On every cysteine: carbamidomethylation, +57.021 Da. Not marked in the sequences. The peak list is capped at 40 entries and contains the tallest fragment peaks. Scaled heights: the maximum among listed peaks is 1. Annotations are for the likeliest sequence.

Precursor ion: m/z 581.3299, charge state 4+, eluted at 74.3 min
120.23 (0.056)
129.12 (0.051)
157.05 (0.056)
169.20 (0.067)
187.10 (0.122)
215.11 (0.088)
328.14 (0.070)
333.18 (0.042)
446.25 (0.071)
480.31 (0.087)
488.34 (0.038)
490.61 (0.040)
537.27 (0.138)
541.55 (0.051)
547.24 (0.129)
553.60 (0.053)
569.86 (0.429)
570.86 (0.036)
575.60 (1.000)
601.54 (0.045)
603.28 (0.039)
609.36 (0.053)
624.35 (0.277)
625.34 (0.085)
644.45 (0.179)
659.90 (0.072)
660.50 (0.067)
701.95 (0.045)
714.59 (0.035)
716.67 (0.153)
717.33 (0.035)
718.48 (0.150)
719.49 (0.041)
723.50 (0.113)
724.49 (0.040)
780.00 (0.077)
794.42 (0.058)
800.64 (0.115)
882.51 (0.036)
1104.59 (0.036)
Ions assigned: {"y3": 333.18, "y4": 480.31, "y5": 537.27, "y6": 624.35, "y7": 723.50, "y8": 794.42, "y9^2": 446.25, "b2": 215.11, "b3": 328.14, "b6": 718.48, "b12^2": 659.90, "b13^2": 716.67, "b15^2": 800.64, "y1-18": 157.05, "a2": 187.10, "immonium F": 120.23, "y6 13C": 625.34, "b6 13C": 719.49, "y7 13C": 724.49}
What it could be:
1) TILFKDPHGPVLLPAVSGFSAR (secure, 99%)
Explained intensity: 42%
Order not fixed by the main ion series: T1-I2, F4-D6, P7-L12, S20-R22

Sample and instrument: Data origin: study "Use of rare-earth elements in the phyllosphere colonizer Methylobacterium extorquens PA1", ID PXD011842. The sample under study is from Methylorubrum extorquens PA1. Sample conditions: strain: PA1; material: bacterial cells; setting: in planta (Arabidopsis thaliana phyllosphere). Protease used: trypsin. Instrument: Orbitrap Fusion, HCD. Fragments were measured at unit resolution, so match them within 0.5 m/z.